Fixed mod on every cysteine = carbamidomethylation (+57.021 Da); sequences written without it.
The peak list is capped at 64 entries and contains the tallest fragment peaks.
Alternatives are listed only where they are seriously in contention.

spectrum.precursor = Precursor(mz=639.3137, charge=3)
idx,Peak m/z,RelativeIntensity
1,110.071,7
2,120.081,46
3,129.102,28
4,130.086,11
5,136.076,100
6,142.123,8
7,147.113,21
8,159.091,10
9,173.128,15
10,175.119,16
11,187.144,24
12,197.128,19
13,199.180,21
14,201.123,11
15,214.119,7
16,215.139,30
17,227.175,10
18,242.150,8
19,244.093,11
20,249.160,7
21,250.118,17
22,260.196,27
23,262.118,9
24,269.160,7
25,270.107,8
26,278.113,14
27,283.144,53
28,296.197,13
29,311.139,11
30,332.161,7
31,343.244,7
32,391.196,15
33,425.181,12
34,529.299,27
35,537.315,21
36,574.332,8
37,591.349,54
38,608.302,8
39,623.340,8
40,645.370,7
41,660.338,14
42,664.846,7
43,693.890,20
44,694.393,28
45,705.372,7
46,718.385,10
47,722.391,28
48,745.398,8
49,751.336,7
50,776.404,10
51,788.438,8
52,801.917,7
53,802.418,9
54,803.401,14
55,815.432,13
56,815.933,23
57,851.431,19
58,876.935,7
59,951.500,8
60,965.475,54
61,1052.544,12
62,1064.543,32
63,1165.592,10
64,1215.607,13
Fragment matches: y1 +K 147.113, y2 +I 260.196, y5 +PGD 529.299, y6 +M 660.338, y7 +K 788.438, y8 +Y 951.500, y9 +T 1052.544, y10 +Y 1215.607, y10^2 608.302, y11^2 +L 664.846, y13^2 +NY 803.401, y14^2 +F 876.935, b2 +YF 311.139, b3 +N 425.181, y1-H2O 129.102, y1-NH3 130.086, a2 283.144, internal PGD 270.107, internal NYL 391.196, F immonium 120.081, Y immonium 136.076
Hits:
* YFNYLYTYKMPGDIK (confidence 99%)
Calculated mass: 1914.9226 Da; Matched intensity: 40%; Cleavages seen: 12 of 14; Source protein: Exostosin-2 (EXT2, Q93063); Order taken from the database: P11-D13

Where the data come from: The sample comes from Homo sapiens. Digestion of the proteins employed trypsin. Method used for fragmentation: HCD.